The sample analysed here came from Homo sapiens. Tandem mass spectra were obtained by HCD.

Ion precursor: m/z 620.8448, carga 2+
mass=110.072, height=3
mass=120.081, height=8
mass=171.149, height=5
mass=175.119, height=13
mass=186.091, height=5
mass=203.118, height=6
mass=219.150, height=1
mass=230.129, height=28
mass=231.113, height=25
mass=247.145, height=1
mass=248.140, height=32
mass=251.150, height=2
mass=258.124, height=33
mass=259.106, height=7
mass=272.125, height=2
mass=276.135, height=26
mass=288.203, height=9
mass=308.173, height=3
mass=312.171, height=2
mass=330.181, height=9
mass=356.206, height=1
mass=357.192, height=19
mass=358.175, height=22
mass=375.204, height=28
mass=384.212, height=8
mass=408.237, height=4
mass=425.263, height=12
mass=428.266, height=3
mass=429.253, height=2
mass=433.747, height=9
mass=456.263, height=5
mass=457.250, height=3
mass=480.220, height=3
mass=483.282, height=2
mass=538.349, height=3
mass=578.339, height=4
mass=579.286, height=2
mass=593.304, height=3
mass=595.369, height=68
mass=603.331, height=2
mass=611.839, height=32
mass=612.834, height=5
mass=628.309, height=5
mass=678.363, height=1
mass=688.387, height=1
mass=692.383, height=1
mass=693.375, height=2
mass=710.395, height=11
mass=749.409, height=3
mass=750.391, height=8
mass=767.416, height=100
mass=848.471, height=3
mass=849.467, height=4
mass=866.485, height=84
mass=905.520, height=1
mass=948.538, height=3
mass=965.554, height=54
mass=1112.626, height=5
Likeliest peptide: QFVVGDGLHLR
How sure: secure
PTMs: none
Chemical formula: C56H89N17O15
Theoretical neutral mass: 1239.6724 Da
Source protein: E3 ubiquitin-protein ligase E3D (UBE3D, Q7Z6J8)
Order not fixed by the main ion series: none
Fragment matches: Imm-H = 110.072; Imm-F = 120.081; y(1) = 175.119; FV-CO internal = 219.150; FV internal = 247.145; a(2) = 248.140; LH internal = 251.150; b(2)-H2O = 258.124; b(2)-NH3 = 259.106; VGD internal = 272.125; b(2) = 276.135; y(2) = 288.203; GLH internal = 308.173; b(3)-H2O = 357.192; b(3)-NH3 = 358.175; b(3) = 375.204; y(7)++ = 384.212; y(3)-NH3 = 408.237; y(3) = 425.263; y(8)++ = 433.747; b(4)-H2O = 456.263; b(4)-NH3 = 457.250; y(9)++ = 483.282; y(4) = 538.349; y(5)-NH3 = 578.339; y(5) = 595.369; precursor-H2O++ = 611.839; b(6)-H2O = 628.309; y(6)-H2O = 692.383; y(6)-NH3 = 693.375; y(6) = 710.395; y(7)-H2O = 749.409; y(7)-NH3 = 750.391; y(7) = 767.416; y(8)-H2O = 848.471; y(8)-NH3 = 849.467; y(8) = 866.485; y(9) = 965.554; y(10) = 1112.626